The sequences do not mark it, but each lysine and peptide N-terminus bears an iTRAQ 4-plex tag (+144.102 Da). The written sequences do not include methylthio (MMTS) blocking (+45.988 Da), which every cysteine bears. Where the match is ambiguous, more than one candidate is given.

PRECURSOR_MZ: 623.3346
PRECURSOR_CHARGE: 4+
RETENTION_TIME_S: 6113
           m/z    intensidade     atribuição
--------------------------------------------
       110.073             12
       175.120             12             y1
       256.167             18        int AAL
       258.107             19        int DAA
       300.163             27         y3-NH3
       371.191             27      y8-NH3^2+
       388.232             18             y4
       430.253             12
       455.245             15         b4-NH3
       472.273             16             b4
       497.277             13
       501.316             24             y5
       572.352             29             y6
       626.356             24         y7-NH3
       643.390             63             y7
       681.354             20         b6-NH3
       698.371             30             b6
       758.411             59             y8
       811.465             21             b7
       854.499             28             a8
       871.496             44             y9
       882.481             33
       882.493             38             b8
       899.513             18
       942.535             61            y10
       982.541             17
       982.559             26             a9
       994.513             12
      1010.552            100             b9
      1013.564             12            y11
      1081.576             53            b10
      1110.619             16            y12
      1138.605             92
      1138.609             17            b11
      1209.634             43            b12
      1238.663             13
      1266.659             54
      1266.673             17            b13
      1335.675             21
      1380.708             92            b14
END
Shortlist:
  GGGRPELAQAGAGNPAALDAALAAAR: 99%
Modified residues: only the fixed ones | Calculated monoisotopic mass: 2489.3221 Da | Precursor error: -5.1 ppm | Backbone bonds with an ion: 19 of 25 | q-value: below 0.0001 | Organism: Acidithiobacillus ferrooxidans

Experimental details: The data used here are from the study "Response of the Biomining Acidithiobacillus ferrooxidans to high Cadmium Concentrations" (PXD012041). The analysed material came from Acidithiobacillus ferrooxidans ATCC 53993. Sample conditions: strain: ATCC 53993; material: cells; itraq mix: control (114), adapted to 100 mM CdSO4 (115), 60 min shock in 75 mM CdSO4 (116). The protease here was trypsin. For these measurements the instrument was TripleTOF 5600.